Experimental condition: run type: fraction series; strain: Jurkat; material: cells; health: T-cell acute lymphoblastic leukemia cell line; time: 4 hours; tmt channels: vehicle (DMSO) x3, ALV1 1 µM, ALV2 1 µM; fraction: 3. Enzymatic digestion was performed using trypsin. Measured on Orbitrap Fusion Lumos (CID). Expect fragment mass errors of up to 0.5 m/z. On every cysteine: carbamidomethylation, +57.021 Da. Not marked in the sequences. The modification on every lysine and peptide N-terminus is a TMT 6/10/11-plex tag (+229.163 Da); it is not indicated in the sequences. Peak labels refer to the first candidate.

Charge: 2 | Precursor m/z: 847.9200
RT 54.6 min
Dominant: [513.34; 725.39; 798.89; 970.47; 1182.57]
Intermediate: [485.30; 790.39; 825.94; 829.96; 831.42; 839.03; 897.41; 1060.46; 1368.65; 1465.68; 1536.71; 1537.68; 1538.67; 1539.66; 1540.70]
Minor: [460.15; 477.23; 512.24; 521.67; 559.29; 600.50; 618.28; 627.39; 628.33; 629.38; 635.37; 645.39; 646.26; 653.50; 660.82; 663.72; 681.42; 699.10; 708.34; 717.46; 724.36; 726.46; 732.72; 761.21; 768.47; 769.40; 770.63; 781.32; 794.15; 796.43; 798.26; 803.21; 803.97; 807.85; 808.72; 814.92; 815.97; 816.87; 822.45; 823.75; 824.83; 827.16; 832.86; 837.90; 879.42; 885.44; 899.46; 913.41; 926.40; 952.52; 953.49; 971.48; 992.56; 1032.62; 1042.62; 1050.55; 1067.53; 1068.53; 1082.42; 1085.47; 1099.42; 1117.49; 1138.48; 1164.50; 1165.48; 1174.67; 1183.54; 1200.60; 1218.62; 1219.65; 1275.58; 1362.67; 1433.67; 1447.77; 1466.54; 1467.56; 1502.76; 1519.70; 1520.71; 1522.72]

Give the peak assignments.
485.30	a2+
513.34	b2+
635.37	y7+
725.39	b4+
726.46	b4+ M+1
781.32	y8-NH3+
796.43	b5+
798.26	y8+
839.03	parent-H2O++
879.42	b6-H2O+
897.41	b6+
899.46	y9+
952.52	y10-H2O+
970.47	y10+
971.48	y10+ M+1
1042.62	b7-H2O+
1060.46	b7+
1085.47	y11+
1117.49	b8+
1164.50	y12-H2O+
1182.57	y12+
1183.54	y12+ M+1
1218.62	b9+
1219.65	b9+ M+1
1275.58	b10+
1362.67	b11+
1368.65	y13+
1433.67	b12+
1520.71	b13+

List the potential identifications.
PWPDATYGTGSASR, probability 0.99

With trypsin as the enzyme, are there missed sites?
None present.

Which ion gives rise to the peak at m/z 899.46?
The ion y9+ gives the peak at m/z 899.46; it corresponds to the last 9 residues (TYGTGSASR), charge 1+.

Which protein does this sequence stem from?
Thyroid hormone receptor-associated protein 3 (THRAP3, Q9Y2W1), residues 222 to 235.

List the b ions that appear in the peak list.
b2, b4, b5, b6, b7, b8, b9, b10, b11, b12 and b13.